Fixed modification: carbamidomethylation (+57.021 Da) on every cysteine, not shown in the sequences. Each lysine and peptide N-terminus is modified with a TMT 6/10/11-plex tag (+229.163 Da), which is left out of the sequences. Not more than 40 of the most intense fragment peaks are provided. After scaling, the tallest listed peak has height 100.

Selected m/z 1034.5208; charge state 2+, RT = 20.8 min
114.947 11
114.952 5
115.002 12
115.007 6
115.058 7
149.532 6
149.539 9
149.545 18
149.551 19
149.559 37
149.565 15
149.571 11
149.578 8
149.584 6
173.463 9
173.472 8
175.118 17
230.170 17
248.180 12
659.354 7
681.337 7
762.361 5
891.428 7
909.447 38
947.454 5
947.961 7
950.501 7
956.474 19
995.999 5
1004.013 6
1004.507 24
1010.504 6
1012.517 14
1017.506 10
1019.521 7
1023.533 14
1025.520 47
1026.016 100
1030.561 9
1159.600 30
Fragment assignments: y1 at 175.118 | y10 at 1030.561 | y11 at 1159.600 | b4 at 681.337 | b6 at 909.447 | b6-H2O at 891.428 | precursor-H2O^2 at 1025.520 | precursor-NH3^2 at 1026.016 | intact tag at 230.170
Peptide candidates:
1) TQAEIDEANSVNVASLR with a sodium ion in place of a proton (+21.982 Da); the site is not settled	0.40
2) other	0.60
Measured neutral mass: 2067.027 Da

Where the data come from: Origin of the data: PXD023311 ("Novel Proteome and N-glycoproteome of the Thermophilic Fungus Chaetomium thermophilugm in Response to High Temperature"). organism=Thermochaetoides thermophila. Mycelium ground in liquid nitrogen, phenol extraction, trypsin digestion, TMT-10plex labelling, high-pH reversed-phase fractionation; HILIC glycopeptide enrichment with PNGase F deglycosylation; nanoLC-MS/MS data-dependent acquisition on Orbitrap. Sample details: strain: CGMCC 3.17990; material: mycelium; medium: CCM medium; time: 3 days growth; temperature: 30, 50 and 55 °C mixed in one TMT set; fraction: 6. Digested with trypsin. Instrument and fragmentation method: Q Exactive Plus, HCD.